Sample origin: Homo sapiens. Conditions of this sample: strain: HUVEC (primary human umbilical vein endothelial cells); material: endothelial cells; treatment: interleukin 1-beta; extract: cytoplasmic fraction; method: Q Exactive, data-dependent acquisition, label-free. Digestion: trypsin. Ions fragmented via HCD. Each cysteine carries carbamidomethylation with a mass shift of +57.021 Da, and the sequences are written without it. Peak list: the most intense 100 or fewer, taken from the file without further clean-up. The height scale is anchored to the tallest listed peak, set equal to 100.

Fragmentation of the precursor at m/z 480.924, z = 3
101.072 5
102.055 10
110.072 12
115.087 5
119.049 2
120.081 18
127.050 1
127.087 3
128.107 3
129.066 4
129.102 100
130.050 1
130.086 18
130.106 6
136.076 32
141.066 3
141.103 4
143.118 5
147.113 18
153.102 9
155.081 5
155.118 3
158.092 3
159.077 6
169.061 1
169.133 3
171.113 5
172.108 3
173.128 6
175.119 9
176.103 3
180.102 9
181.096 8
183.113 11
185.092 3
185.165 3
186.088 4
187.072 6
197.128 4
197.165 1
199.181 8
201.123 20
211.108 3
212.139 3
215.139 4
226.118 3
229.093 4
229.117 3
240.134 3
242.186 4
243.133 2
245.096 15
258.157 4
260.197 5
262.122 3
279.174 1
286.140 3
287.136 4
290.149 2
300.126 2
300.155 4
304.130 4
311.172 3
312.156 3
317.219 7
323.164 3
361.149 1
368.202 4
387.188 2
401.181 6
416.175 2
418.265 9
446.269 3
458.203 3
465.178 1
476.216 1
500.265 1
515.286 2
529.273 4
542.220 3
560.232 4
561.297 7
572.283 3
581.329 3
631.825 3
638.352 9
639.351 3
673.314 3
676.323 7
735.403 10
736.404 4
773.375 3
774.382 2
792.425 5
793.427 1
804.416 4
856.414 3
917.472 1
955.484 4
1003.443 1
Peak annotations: y(1)-H2O (129.102) | y(1)-NH3 (130.086) | y(1)-H2O isotope (130.106) | Imm-Y (136.076) | y(1) (147.113) | y(4)-NH3²⁺ (201.123) | b(2) (242.186) | y(2) (260.197) | y(3) (317.219) | y(7)²⁺ (368.202) | y(4) (418.265) | internal PM(+15.99)YG (465.178) | internal PGYTG (476.216) | y(5) (581.329) | y(6) (638.352) | y(6) isotope (639.351) | y(7) (735.403) | y(7) isotope (736.404) | y(8) (792.425) | y(8) isotope (793.427) | y(9) (955.484)
Hits:
1. LKPM(+15.99)YGPGYTGLK | 99%
Chemical formula: C67H105N15O18S
Monoisotopic mass: 1439.7483 Da
Matched intensity: 44%
Backbone bonds with an ion: 10 of 12
Protein's organism: Homo sapiens
Residues the ladder does not order: L1-K2, P3-M4